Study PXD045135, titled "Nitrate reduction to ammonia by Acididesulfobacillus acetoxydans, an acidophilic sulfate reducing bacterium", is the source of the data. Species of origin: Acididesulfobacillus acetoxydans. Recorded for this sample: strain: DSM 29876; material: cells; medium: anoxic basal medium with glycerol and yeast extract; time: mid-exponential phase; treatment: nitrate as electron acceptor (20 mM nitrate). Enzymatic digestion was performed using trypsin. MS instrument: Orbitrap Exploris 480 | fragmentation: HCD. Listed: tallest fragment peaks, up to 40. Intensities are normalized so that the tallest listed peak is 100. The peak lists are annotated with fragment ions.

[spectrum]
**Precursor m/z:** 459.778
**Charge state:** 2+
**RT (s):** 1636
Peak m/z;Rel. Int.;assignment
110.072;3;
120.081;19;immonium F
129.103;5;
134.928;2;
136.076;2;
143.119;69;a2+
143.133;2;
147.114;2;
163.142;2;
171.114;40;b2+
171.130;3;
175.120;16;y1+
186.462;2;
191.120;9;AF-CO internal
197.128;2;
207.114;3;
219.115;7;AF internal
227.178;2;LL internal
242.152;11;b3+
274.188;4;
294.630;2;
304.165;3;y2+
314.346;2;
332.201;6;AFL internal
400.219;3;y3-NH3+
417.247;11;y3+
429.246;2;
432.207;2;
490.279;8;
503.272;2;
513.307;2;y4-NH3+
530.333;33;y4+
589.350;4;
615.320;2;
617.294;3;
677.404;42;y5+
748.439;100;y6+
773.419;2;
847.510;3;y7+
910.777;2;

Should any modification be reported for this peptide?
No, nothing to report.

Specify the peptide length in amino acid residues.
8 residues.

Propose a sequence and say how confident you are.
AVAFLLER (confidence 0.99)